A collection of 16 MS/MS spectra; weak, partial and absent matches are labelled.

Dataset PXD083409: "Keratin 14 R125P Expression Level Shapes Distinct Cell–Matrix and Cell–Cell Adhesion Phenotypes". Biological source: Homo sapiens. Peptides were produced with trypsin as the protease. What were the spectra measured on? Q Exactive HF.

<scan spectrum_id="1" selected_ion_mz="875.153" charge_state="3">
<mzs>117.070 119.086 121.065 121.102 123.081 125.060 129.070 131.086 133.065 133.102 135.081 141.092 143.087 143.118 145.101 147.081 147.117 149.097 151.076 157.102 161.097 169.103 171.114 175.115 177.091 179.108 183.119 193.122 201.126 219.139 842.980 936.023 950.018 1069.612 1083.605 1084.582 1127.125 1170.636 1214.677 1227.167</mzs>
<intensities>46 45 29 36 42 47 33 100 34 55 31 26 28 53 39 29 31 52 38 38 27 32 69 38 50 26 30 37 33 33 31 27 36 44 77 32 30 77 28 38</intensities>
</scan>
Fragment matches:
950.018,y17++
1083.605,y20++ +PAV
1127.125,y21++ +S
1170.636,y22++ +S
1227.167,y23++ +L
171.114,b2 +AV
143.118,a2
Ranked matches:
* AVLSSPAVTEQEVAQVAS[+27.9949]AILSLRR (outside chance)
* AVLSSPAVTEQEVAQVASAILS[+27.9949]LRR (outside chance)
* AVLSS[+27.9949]PAVTEQEVAQVASAILSLRR (outside chance)
Observed mass: 2622.437 Da

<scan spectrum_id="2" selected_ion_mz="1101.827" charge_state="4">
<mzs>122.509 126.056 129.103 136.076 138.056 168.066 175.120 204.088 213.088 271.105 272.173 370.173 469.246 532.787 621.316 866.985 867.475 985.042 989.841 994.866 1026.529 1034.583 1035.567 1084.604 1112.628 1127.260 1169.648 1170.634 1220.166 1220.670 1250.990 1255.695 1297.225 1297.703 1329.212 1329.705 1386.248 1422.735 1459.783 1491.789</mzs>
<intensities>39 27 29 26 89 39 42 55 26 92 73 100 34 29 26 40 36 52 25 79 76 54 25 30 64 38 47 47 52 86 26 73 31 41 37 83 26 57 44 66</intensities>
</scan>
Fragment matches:
175.120,y1 +R
532.787,y9++
866.985,y15++
985.042,y17++ +HV
1034.583,y18++ +V
1112.628,y20++ +GV
1169.648,y21++ +N
1220.166,y22++ +T
1255.695,y23++ +A
1329.212,y24++ +M[+15.9949]
1491.789,y27++ +PDI
994.866,y27+++
271.105,b2 +[+42.0106]-NN
370.173,b3 +V
469.246,b4 +V
1026.529,b9
1422.735,b13
213.088,PD internal
1220.670,y22++ M+1
1329.705,y24++ M+1
Ranked matches:
* [+42.0106]-NNVVSVNKEPVAEPDIM[+15.9949]ATNGVVHVITNVLQPPANRPQER (outside chance)
Observed mass: 4403.279 Da

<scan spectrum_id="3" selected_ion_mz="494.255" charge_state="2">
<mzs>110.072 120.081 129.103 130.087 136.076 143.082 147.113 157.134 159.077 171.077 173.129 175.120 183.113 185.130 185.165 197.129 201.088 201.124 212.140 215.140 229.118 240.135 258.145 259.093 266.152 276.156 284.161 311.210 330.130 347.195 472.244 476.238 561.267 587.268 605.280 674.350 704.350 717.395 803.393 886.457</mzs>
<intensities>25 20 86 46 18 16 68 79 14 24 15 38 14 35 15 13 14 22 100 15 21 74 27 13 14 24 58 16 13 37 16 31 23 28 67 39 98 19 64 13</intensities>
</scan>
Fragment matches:
147.113,y1 +K
276.156,y2 +E
347.195,y3 +A
476.238,y4 +E
605.280,y5 +E
704.350,y6 +V
886.457,y8 +S[-18.0106]L
171.077,b2 +TS[-18.0106]
284.161,b3 +L
129.103,y1-H2O
130.087,y1-NH3
258.145,y2-H2O
587.268,y5-H2O
266.152,b3-H2O
143.082,a2
183.113,S[-18.0106]L internal
201.088,EA internal
201.124,VE-CO internal
229.118,VE internal
259.093,EE internal
330.130,EEA internal
Ranked matches:
* TS[-18.0106]LVEEAEK (favoured)
* T[-18.0106]SLVEEAEK (outside chance)
Source protein: Laminin subunit alpha-3 (LAMA3, Q16787); Protein positions: 2136-2144; Observed mass: 986.495 Da

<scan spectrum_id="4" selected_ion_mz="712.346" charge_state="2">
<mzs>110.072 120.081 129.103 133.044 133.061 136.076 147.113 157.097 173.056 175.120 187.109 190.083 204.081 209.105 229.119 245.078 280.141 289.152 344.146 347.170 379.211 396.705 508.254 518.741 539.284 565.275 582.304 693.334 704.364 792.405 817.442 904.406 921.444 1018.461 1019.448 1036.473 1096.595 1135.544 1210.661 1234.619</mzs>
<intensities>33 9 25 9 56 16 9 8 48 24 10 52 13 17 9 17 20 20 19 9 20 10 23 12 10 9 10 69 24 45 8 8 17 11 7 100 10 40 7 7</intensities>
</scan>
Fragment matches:
133.061,y1 +N
190.083,y2 +G
289.152,y3 +V
209.105,b2 +AH
280.141,b3 +A
379.211,b4 +V
508.254,b5 +E
565.275,b6 +G
693.334,b7 +Q
347.170,b7++
792.405,b8 +V
396.705,b8++
921.444,b9 +E
1036.473,b10 +D
518.741,b10++
1135.544,b11 +V
1234.619,b12 +V
173.056,y2-NH3
1018.461,b10-H2O
1019.448,b10-NH3
129.103,VG-CO internal
157.097,VG internal
229.119,VE internal
245.078,ED internal
344.146,VED internal
110.072,immonium H
Ranked matches:
* AHAVEGQVEDVVGN (secure)
Formula: C59H94N18O23; Matched intensity: 81%; Source protein: Laminin subunit beta-3 (LAMB3, Q13751); Protein positions: 973-986; Observed mass: 1422.677 Da; Cleavage: one end was not made by the enzyme; Residues whose order the peaks leave open: A1-H2

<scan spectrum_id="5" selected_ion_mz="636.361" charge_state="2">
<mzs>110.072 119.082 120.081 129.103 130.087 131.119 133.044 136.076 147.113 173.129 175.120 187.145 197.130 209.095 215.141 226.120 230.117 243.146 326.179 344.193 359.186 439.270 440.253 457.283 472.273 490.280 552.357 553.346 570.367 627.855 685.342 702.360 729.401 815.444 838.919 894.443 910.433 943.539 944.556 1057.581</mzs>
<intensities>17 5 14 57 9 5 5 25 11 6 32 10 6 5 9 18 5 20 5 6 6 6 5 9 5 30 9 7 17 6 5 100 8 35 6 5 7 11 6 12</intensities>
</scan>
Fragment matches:
175.120,y1 +R
490.280,y3 +LW[+15.9949]
702.360,y5 +PD
815.444,y6 +L
943.539,y7 +K
472.273,y7++
1057.581,y8 +N
215.141,b2 +LT
457.283,b4 +NK
570.367,b5 +L
359.186,y2-H2O
197.130,b2-H2O
439.270,b4-H2O
440.253,b4-NH3
552.357,b5-H2O
187.145,a2
627.855,p-NH3++
243.146,NK internal
344.193,TNK internal
Ranked matches:
* LTNKLPDLW[+15.9949]R (favoured)
Observed mass: 1270.707 Da

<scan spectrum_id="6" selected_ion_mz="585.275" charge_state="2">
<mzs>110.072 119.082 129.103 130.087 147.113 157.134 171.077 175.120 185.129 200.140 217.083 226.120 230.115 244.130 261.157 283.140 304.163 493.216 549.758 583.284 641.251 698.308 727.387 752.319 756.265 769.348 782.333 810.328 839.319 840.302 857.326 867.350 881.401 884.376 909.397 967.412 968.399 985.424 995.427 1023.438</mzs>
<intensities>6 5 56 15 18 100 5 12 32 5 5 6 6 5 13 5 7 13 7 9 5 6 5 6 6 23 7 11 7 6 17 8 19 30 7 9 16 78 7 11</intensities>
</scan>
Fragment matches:
147.113,y1 +K
261.157,y2 +N
698.308,y6
769.348,y7 +A
884.376,y8 +D
985.424,y9 +T
493.216,y9++
549.758,y10++ +L
185.129,b2 +AL
810.328,b8
909.397,b9 +V
1023.438,b10 +N
129.103,y1-H2O
130.087,y1-NH3
244.130,y2-NH3
752.319,y7-NH3
867.350,y8-NH3
967.412,y9-H2O
968.399,y9-NH3
157.134,a2
782.333,a8
881.401,a9
217.083,TD internal
Ranked matches:
* ALTDADNSVNK plus a sodium ion in place of a proton (+21.982 Da), site not determined (probable)
Source protein: Laminin subunit alpha-3 (LAMA3, Q16787); Protein positions: 2331-2341; Observed mass: 1168.535 Da

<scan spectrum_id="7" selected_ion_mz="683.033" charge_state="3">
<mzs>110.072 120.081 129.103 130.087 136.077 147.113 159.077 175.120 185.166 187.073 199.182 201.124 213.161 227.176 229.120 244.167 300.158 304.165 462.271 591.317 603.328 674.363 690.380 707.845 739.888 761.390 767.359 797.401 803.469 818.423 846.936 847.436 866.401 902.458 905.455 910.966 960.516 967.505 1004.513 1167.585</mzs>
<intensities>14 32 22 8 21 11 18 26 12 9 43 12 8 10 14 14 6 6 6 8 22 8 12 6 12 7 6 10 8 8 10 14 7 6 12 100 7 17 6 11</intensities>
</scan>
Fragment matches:
175.120,y1 +R
304.165,y2 +E
674.363,y5 +QLE
797.401,y13++
846.936,y14++ +V
910.966,y16++ +GA
967.505,y17++ +I
227.176,b2 +II
591.317,b6
960.516,b9 +QIQ
902.458,y16-NH3++
199.182,a2
847.436,y14++ M+1
Ranked matches:
* IIGAVDQIQLTQAQLEER and a sodium ion in place of a proton (+21.982 Da), position not fixed by the fragments (uncertain)
Observed mass: 2046.077 Da

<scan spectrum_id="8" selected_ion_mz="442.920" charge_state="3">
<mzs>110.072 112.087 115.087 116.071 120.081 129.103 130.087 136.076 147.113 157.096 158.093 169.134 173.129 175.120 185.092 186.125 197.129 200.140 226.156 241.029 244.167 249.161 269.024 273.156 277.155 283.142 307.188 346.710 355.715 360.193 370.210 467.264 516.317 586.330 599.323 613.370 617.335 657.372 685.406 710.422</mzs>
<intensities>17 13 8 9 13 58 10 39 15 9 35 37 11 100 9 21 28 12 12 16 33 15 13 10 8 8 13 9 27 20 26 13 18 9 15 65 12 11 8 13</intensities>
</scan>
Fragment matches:
147.113,y1 +K
244.167,y2 +P
516.317,y5 +SGK
613.370,y6 +P
307.188,y6++
710.422,y7 +P
355.715,y7++
197.129,b2 +PV
360.193,b3 +Y
617.335,b6 +LGS
129.103,y1-H2O
130.087,y1-NH3
226.156,y2-H2O
346.710,y7-H2O++
599.323,b6-H2O
169.134,a2
157.096,SP-CO internal
185.092,SP internal
186.125,GK internal
249.161,YL-CO internal
273.156,SGK internal
277.155,YL internal
370.210,PSGK internal
467.264,PPSGK internal
136.076,immonium Y
Ranked matches:
* PVYLGSPPSGKPK (secure)
Formula: C62H99N15O17; Matched intensity: 65%; Source protein: Laminin subunit alpha-3 (LAMA3, Q16787); Protein positions: 3105-3117; Observed mass: 1325.738 Da; Cleavage: one end was not made by the enzyme; Residues whose order the peaks leave open: P1-V2, L4-S6, S9-K11

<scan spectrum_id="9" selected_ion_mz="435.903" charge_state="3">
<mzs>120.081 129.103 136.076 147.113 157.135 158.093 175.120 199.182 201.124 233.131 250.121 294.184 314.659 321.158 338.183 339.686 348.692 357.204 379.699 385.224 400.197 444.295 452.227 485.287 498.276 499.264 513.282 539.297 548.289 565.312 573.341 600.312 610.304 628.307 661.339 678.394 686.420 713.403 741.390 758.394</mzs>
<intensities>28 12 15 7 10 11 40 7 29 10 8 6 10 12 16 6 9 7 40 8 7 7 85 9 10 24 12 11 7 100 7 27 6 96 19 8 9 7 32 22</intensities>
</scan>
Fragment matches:
175.120,y1 +R
338.183,y2 +Y
452.227,y3 +N
565.312,y4 +L
678.394,y5 +L
539.297,y8++ +RNQ[+0.9840]
385.224,b3 +DLR
499.264,b4 +N
628.307,b5 +Q[+0.9840]
314.659,b5++
741.390,b6 +L
158.093,y1-NH3
321.158,y2-NH3
548.289,y4-NH3
610.304,b5-H2O
201.124,a2
600.312,a5
400.197,RNQ[+0.9840] internal
513.282,LRNQ[+0.9840] internal
136.076,immonium Y
Ranked matches:
* DLRNQ[+0.9840]LLNYR (probable)
* DLRN[+0.9840]QLLNYR (outside chance)
Formula: C56H92N18O18; Matched intensity: 70%; Source protein: Laminin subunit alpha-3 (LAMA3, Q16787); Protein positions: 1869-1878; Observed mass: 1304.687 Da; Residues whose order the peaks leave open: D1-L2

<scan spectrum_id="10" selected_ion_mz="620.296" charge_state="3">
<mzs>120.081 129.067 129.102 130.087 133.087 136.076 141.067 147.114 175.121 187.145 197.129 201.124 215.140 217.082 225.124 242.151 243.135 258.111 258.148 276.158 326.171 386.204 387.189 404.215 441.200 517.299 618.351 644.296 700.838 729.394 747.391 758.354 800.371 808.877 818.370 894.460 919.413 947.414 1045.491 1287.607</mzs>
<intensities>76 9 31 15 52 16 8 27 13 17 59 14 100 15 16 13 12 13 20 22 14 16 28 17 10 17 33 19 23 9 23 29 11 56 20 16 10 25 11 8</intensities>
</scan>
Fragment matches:
147.114,y1 +K
276.158,y2 +E
404.215,y3 +Q
517.299,y4 +L
618.351,y5 +T
747.391,y6 +E
894.460,y7 +F
1045.491,y8 +E[+21.9819]
644.296,y10++ +NQ
700.838,y11++ +L
758.354,y12++ +D
808.877,y13++ +T
243.135,b2 +EL
129.102,y1-H2O
130.087,y1-NH3
258.148,y2-H2O
386.204,y3-H2O
387.189,y3-NH3
800.371,y13-NH3++
225.124,b2-H2O
326.171,b3-H2O
441.200,b4-H2O
947.414,b8-H2O
215.140,a2
217.082,TD internal
242.151,LQ internal
258.111,QE internal
120.081,immonium F
Ranked matches:
* ELTDLNQEFETLQEK plus a sodium ion in place of a proton (+21.982 Da), site not determined (probable)
Source protein: Laminin subunit alpha-3 (LAMA3, Q16787); Protein positions: 1894-1908; Observed mass: 1857.866 Da

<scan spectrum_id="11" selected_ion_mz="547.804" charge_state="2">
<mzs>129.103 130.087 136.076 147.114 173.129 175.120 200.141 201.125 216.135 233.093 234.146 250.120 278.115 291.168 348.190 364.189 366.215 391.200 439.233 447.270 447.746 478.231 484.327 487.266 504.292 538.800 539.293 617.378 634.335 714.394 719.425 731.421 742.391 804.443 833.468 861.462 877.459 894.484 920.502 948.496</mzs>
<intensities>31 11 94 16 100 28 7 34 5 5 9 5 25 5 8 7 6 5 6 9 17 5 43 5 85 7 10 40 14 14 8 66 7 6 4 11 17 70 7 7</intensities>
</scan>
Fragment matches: none made
Ranked matches: unassigned
Observed mass: 1093.593 Da

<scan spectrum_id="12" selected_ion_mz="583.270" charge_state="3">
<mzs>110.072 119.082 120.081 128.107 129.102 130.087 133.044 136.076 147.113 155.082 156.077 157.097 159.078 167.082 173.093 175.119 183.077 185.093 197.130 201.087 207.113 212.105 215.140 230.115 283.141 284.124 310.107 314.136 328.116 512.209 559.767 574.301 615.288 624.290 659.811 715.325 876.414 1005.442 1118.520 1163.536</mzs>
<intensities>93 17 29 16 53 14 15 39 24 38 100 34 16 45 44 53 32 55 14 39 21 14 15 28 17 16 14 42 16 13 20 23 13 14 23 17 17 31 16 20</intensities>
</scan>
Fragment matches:
156.077,y1 +H
1005.442,y8
1118.520,y9 +I
559.767,y9++
624.290,y10++ +E
659.811,y11++ +A
201.087,b2 +EA
615.288,y10-H2O++
715.325,y12-NH3++
183.077,b2-H2O
284.124,b3-H2O
173.093,a2
212.105,TQ-H2O internal
230.115,TQ internal
110.072,immonium H
136.076,immonium Y
Ranked matches:
* EATQAEIEADRSYQH (probable)
Formula: C72H110N22O29; Matched intensity: 46%; Source protein: Laminin subunit gamma-2 (LAMC2, Q13753); Protein positions: 833-847; Observed mass: 1746.788 Da; Cleavage: one end was not made by the enzyme; Residues whose order the peaks leave open: E1-A2, T3-Q4, E8-Q14

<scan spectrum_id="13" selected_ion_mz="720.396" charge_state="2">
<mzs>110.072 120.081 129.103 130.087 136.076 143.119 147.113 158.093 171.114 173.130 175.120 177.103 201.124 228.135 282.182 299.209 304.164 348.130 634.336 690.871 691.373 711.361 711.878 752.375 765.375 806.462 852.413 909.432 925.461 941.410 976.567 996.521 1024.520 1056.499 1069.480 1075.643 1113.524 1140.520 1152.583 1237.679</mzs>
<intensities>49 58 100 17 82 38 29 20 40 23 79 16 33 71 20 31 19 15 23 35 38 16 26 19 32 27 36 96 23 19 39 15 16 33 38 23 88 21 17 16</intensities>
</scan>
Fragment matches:
175.120,y1 +R
806.462,y6
976.567,y8 +GI
1075.643,y9 +V
634.336,b6
925.461,b8 +YQ
1024.520,b9 +V
1152.583,b10 +Q
158.093,y1-NH3
348.130,b3-NH3
711.878,p-NH3++
136.076,immonium Y
Ranked matches:
* RGEVGIYQVQLR, carrying a sodium ion in place of a proton (+21.982 Da) at an undetermined site (probable)
Source protein: Integrin beta-4 (ITGB4, P16144); Protein positions: 402-413; Observed mass: 1438.777 Da

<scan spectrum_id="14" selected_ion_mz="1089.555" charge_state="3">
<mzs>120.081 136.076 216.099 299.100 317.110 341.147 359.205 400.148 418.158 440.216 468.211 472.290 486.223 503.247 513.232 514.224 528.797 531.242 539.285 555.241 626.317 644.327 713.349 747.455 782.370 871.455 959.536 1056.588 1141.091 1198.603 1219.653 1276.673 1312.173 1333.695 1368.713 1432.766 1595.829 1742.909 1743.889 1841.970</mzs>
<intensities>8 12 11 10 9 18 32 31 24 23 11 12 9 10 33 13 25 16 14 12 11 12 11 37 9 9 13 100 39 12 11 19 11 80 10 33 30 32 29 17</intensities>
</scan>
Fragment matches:
359.205,y3 +PSR
472.290,y4 +L
747.455,y6 +FK
959.536,y8 +PD
1056.588,y9 +P
528.797,y9++
1219.653,y10 +Y
1276.673,y11 +G
1333.695,y12 +G
1432.766,y13 +V
1595.829,y14 +Y
1742.909,y15 +F
1841.970,y16 +V
1141.091,y20++
1198.603,y21++ +D
1312.173,y23++ +NL
1368.713,y24++ +L
317.110,b3 +NSN[+0.9840]
418.158,b4 +T
531.242,b5 +L
644.327,b6 +L
871.455,b8 +NL
299.100,b3-H2O
400.148,b4-H2O
513.232,b5-H2O
626.317,b6-H2O
503.247,a5
341.147,PEN internal
440.216,NLDP internal
539.285,PENVV internal
120.081,immonium F
136.076,immonium Y
Ranked matches:
* NSN[+0.9840]TLLNLDPENVVFYVGGYPPDFKLPSR (uncertain)
* N[+0.9840]SNTLLNLDPENVVFYVGGYPPDFKLPSR (uncertain)
Source protein: Laminin subunit alpha-3 (LAMA3, Q16787); Protein positions: 2524-2552; Observed mass: 3265.643 Da

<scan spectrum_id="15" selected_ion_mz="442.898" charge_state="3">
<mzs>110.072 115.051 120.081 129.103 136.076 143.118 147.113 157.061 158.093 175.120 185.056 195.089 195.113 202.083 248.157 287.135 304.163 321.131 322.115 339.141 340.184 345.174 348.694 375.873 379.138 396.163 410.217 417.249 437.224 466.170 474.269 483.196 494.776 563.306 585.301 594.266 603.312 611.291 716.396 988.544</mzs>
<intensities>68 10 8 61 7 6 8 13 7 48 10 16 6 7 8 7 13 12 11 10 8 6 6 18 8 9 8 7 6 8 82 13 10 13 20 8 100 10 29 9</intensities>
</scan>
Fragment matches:
175.120,y1 +R
304.163,y2 +E
417.249,y3 +L
474.269,y4 +G
603.312,y5 +E
716.396,y6 +I
988.544,y9 +GSK
494.776,y9++
563.306,y10++ +H
375.873,y10+++
202.083,b2 +SN
339.141,b3 +H
396.163,b4 +G
483.196,b5 +S
611.291,b6 +K
158.093,y1-NH3
287.135,y2-NH3
585.301,y5-H2O
185.056,b2-NH3
321.131,b3-H2O
322.115,b3-NH3
379.138,b4-NH3
466.170,b5-NH3
594.266,b6-NH3
437.224,p-NH3+++
195.089,HG internal
410.217,HGSK internal
110.072,immonium H
Ranked matches:
* SNHGSKIEGLER (secure)
Formula: C54H91N19O20; Matched intensity: 79%; Source protein: Laminin subunit alpha-3 (LAMA3, Q16787); Protein positions: 1882-1893; Observed mass: 1325.672 Da; Cleavage: one end was not made by the enzyme; Residues whose order the peaks leave open: S1-N2

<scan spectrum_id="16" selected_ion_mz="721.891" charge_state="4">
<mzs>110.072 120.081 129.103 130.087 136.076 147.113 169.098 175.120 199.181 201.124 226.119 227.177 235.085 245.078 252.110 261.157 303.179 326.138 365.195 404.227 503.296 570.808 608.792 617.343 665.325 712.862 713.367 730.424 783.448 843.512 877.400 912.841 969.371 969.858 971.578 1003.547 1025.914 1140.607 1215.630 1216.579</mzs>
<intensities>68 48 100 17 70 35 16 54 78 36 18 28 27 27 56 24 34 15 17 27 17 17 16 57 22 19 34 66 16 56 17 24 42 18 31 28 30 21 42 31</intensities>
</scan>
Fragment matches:
147.113,y1 +K
261.157,y3 +GG
1003.547,y10
1140.607,y11 +H
570.808,y11++
252.110,b2 +NH
365.195,b3 +I
129.103,y1-H2O
130.087,y1-NH3
235.085,b2-NH3
110.072,immonium H
136.076,immonium Y
Ranked matches:
* NHIIKDQLASK[+57.0215]YLYHGQTLETLGGK (outside chance)
* NHIIK[+57.0215]DQLASKYLYHGQTLETLGGK (outside chance)
Observed mass: 2883.535 Da